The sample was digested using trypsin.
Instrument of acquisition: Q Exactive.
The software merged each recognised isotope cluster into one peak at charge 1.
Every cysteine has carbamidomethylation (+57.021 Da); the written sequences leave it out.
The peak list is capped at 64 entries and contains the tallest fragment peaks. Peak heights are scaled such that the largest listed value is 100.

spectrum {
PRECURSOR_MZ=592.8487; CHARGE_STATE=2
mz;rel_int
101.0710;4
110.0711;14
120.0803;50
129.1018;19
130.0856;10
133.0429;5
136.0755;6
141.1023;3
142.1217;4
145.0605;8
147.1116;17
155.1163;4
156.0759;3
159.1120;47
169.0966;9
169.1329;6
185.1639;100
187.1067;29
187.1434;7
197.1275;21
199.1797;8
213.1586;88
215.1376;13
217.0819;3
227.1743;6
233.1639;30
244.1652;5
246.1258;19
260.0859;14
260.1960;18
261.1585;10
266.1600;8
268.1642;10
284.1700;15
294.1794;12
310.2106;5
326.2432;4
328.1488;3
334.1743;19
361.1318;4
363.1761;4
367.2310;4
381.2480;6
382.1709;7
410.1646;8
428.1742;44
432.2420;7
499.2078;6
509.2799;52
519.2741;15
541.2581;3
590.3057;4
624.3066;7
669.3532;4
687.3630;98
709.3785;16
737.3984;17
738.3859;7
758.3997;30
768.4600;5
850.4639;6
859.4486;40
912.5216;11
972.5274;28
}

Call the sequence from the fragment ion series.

Precursor at m/z 592.8487 and 2+, hence neutral mass 1183.683 Da.

Here is the y series, read from the C-terminus and starting from water plus a proton (19.018):
y1 147.1116: +128.0938 = K
y2 260.1960: +113.0844 = L/I
y4 432.2420: +172.0460 = possibly D + G (order not shown)
y5 519.2741: +87.0321 = S
y6 590.3057: +71.0316 = A
y7 687.3630: +97.0573 = P
y8 758.3997: +71.0367 = A
y9 859.4486: +101.0489 = T
y10 972.5274: +113.0788 = L/I
The whole peptide (MH+) lies 212.16 above the last y ion, matching possibly L/I + V (order not shown)

b ladder, read from the N-terminal end, beginning with a proton (1.007):
b2 213.1586: +212.1513 = possibly L/I + V (order not shown)
b3 326.2432: +113.0846 = L/I

Reading, N- to C-terminus: {212.1513}LTAPAS{172.0460}LK (unresolved stretches are given as masses). Leu and Ile weigh the same, so both are written L.

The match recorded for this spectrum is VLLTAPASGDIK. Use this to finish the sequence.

The gap of 212.1513 is VL, calculated 212.152.
The gap of 172.0460 is GD, calculated 172.048.
The whole peptide comes to 1183.681 Da, against 1183.683 measured.

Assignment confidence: almost certain
What each peak is:
129.10  y1-H2O
130.09  y1-NH3
141.10  internal AP-CO
145.06  internal SG
147.11  y1
169.10  internal AP
185.16  a2
187.14  internal LT-CO
197.13  internal LT-H2O
199.18  internal LL-CO
213.16  b2
215.14  internal LT
227.17  internal LL
260.09  internal SGD
260.20  y2
326.24  b3
428.17  internal PASGD
432.24  y4
519.27  y5
541.26  internal PASGDI
590.31  y6
669.35  y7-H2O
687.36  y7
758.40  y8
859.45  y9
972.53  y10